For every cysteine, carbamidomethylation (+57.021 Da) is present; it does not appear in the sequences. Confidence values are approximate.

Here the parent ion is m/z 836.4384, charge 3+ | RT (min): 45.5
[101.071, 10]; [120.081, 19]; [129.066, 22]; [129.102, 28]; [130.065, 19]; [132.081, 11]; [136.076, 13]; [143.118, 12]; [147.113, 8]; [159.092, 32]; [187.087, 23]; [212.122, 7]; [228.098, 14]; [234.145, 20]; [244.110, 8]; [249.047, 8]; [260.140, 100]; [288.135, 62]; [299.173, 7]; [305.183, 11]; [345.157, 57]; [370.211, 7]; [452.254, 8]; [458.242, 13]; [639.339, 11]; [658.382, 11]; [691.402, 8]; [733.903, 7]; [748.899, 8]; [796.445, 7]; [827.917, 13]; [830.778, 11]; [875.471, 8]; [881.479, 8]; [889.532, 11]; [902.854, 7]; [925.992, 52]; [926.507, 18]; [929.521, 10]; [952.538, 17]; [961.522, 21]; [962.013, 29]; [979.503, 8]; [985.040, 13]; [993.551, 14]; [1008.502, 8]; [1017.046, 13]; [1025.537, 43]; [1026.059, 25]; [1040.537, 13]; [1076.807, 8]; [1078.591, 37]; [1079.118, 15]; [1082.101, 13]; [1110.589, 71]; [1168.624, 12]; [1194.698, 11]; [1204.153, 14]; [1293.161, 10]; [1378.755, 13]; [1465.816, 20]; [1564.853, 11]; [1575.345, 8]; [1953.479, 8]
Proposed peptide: TWGLQATNAVSPLKEQIM[+15.9949]AFASK (almost certain, 99%)
Modified residues: oxidation on M18 | Precursor mass error: +1.7 ppm | Intensity explained: 57% | Bonds covered: 13 of 22 | Protein: Ubiquinone biosynthesis monooxygenase COQ6, mitochondrial (COQ6, Q9Y2Z9) | Organism: Homo sapiens
Annotated peaks: imm(Q) = 101.071; imm(F) = 120.081; y1-H2O = 129.102; y1 = 147.113; imm(W) = 159.092; y2 = 234.145; internal WG = 244.110; a2 = 260.140; b2 = 288.135; internal GLQ = 299.173; y3 = 305.183; b3 = 345.157; internal GLQA = 370.211; y4 = 452.254; b4 = 458.242; precursor-NH3^3+ = 830.778; y16^2+ = 875.471; y17^2+ = 925.992; y18^2+ = 961.522; y19^2+ = 1025.537; y21-CH4SO^2+ = 1078.591; y21^2+ = 1110.589; y10 = 1168.624; y12 = 1378.755; y14 = 1564.853

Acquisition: Sample source (organism): Homo sapiens. Digestion was done with trypsin. Frag. method: HCD.